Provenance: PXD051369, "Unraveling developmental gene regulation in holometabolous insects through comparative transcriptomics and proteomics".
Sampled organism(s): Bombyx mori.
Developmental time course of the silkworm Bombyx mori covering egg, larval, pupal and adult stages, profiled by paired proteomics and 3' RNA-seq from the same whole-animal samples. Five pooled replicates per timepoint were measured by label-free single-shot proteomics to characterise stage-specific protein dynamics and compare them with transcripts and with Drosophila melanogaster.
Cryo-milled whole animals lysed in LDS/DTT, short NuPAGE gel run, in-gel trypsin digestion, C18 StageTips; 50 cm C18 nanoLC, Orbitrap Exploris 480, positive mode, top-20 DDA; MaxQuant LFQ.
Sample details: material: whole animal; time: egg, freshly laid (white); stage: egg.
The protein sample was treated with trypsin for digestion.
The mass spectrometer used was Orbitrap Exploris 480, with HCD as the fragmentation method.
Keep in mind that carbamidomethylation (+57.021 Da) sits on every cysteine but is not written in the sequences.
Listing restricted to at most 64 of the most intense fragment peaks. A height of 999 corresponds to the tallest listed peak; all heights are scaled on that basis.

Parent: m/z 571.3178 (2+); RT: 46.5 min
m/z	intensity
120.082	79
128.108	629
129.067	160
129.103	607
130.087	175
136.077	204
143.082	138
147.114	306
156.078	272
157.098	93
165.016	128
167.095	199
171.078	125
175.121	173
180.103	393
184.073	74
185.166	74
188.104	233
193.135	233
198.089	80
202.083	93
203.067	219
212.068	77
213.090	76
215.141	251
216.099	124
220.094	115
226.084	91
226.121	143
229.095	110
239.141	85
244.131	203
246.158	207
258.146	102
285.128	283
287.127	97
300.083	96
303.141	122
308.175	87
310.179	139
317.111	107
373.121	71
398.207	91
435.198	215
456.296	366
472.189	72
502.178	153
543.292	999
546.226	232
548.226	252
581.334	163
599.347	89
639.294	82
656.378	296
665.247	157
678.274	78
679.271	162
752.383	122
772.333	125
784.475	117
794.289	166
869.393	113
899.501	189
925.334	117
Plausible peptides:
#1 ELDKLPAEAR, confident
Backbone bonds with an ion: 6 of 9 | Protein: Adenylosuccinate synthetase (A0A8R2R9Y5) | Protein's organism: Bombyx mori | Order not shown by the fragments: E1-L2, P6-E8
Marked peaks:
120.082	79	?
128.108	629	?
129.067	160	?
129.103	607	?
130.087	175	?
136.077	204	?
143.082	138	?
147.114	306	?
156.078	272	?
157.098	93	?
165.016	128	?
167.095	199	?
171.078	125	?
175.121	173	y_1
180.103	393	?
184.073	74	?
185.166	74	?
188.104	233	?
193.135	233	?
198.089	80	?
202.083	93	?
203.067	219	?
212.068	77	?
213.090	76	?
215.141	251	a_2
216.099	124	?
220.094	115	?
226.084	91	?
226.121	143	?
229.095	110	?
239.141	85	?
244.131	203	?
246.158	207	y_2
258.146	102	?
285.128	283	?
287.127	97	?
300.083	96	?
303.141	122	?
308.175	87	?
310.179	139	?
317.111	107	?
373.121	71	?
398.207	91	?
435.198	215	?
456.296	366	?
472.189	72	?
502.178	153	?
543.292	999	y_5
546.226	232	?
548.226	252	?
581.334	163	b_5-H2O
599.347	89	b_5
639.294	82	?
656.378	296	y_6
665.247	157	?
678.274	78	?
679.271	162	?
752.383	122	?
772.333	125	?
784.475	117	y_7
794.289	166	?
869.393	113	?
899.501	189	y_8
925.334	117	?